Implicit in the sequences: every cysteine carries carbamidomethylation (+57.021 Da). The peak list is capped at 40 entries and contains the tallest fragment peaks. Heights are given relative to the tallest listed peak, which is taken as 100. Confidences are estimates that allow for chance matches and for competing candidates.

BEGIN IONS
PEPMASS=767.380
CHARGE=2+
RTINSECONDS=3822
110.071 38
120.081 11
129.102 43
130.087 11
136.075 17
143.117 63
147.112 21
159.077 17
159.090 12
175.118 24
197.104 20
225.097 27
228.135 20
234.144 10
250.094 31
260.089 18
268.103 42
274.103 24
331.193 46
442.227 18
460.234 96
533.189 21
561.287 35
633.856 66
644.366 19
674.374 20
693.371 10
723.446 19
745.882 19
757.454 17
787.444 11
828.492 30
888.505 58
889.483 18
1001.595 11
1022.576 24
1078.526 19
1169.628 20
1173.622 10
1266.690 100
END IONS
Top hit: TGDSGDITLLTPSEK
Chance of being right: 0.90
Runners-up: -
Modified residues: none
Intensity explained: 36%
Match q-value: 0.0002
Fragment annotation:
* 129.102 = y1-H2O
* 130.087 = y1-NH3
* 147.112 = y1
* 159.077 = b2
* 260.089 = int(GDS)
* 274.103 = b3
* 442.227 = y4-H2O
* 460.234 = y4
* 533.189 = b6
* 561.287 = y5
* 674.374 = y6
* 787.444 = y7
* 888.505 = y8
* 1001.595 = y9
* 1173.622 = y11

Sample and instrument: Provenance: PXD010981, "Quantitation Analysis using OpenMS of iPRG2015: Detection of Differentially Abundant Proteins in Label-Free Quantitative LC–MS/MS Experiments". The origin of the sample is Saccharomyces cerevisiae. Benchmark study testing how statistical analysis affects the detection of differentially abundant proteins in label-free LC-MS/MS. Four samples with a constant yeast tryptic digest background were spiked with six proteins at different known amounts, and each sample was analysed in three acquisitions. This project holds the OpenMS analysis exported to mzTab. Peptides were generated by digestion with trypsin. Which instrument and fragmentation? Q Exactive and HCD.